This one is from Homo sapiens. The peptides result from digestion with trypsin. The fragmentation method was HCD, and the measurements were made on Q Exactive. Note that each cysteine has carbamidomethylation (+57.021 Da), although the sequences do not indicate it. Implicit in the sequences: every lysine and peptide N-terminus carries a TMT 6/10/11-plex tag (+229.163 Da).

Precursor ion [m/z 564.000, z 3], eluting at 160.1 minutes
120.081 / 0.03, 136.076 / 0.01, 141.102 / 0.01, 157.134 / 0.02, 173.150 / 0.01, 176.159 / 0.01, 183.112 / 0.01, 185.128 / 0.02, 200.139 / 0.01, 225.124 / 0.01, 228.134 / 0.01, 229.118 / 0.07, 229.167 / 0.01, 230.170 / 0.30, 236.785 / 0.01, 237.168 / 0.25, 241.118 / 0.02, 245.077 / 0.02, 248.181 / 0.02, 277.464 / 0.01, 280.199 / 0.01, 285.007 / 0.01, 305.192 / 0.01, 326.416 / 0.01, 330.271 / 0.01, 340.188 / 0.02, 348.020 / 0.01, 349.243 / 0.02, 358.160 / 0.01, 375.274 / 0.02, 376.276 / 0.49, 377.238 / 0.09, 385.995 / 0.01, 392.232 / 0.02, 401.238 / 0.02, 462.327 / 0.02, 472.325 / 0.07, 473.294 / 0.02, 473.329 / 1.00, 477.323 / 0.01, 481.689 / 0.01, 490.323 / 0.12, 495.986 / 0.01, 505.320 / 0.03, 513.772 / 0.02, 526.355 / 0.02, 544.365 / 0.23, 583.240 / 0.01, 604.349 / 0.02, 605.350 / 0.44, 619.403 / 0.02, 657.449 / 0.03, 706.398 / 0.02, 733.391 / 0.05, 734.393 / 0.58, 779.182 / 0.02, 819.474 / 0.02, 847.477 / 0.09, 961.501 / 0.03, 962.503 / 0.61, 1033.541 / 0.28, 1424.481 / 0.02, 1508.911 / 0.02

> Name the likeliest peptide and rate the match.
FIDELDAIAPK
Chance of being right: 99%

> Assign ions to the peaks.
120.081 → immonium F
157.134 → int. AI-CO
185.128 → int. AI
229.118 → int. ID
230.170 → whole tag
237.168 → y2^2+
245.077 → int. DE
349.243 → a1
358.160 → int. IDE
376.276 → y1
377.238 → b1
462.327 → a2
473.329 → y2
490.323 → b2
526.355 → y3-H2O
544.365 → y3
605.350 → b3
657.449 → y4
706.398 → a4
734.393 → b4
847.477 → b5
962.503 → b6
1033.541 → b7

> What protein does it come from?
Transitional endoplasmic reticulum ATPase (VCP, P55072), residues 302 to 312.

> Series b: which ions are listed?
b1, b2, b3, b4, b5, b6 and b7.

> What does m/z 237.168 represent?
The ion at m/z 237.168 is y2^2+, corresponding to the last 2 residues (PK), charge 2+.